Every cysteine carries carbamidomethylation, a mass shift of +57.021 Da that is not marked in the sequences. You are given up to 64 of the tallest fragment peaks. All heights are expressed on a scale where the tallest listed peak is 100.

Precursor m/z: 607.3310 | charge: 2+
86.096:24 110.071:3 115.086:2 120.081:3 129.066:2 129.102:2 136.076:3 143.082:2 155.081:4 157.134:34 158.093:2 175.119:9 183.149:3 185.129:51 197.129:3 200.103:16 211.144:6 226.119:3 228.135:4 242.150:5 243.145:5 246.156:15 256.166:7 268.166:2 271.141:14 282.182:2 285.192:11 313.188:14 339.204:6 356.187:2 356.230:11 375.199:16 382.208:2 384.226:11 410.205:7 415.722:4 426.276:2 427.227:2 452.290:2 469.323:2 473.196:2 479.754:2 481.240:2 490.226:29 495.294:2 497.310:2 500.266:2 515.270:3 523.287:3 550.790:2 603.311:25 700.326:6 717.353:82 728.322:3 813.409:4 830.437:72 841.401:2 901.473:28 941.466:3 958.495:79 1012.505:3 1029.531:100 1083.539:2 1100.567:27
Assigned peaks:
175.119	y1+
246.156	y2+
375.199	y3+
490.226	y4+
603.311	y5+
717.353	y6+
830.437	y7+
415.722	y7++
901.473	y8+
958.495	y9+
479.754	y9++
1029.531	y10+
515.270	y10++
1100.567	y11+
550.790	y11++
185.129	b2+
256.166	b3+
313.188	b4+
384.226	b5+
497.310	b6+
158.093	y1-NH3+
473.196	y4-NH3+
700.326	y6-NH3+
813.409	y7-NH3+
941.466	y9-NH3+
1012.505	y10-NH3+
1083.539	y11-NH3+
157.134	a2+
285.192	a4+
356.230	a5+
115.086	AA-CO internal
129.066	AG internal
143.082	AA internal
200.103	AAG internal
228.135	LN internal
242.150	GAL internal
271.141	AAGA internal
86.096	immonium L/I
Rank 1: LAAGALNIDEAR [99%]
Precursor error: +1.0 ppm
Explained intensity: 90%
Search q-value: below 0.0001
From protein: Cwf21 protein (TGME49_282140, S8F6P8)
Species: Toxoplasma gondii
Observed mass: 1212.647 Da
Order not fixed by the main ion series: none

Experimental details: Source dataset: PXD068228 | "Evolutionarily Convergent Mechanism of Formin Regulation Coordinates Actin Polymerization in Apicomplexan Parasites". The sample analysed here came from Toxoplasma gondii ME49. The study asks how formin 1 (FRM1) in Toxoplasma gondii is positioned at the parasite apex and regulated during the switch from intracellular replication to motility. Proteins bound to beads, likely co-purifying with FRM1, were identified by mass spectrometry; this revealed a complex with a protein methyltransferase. The sample: strain: ME49; extract: in-gel tryptic digest. Cleaved with trypsin. The mass spectrometer used for acquisition was Orbitrap Eclipse.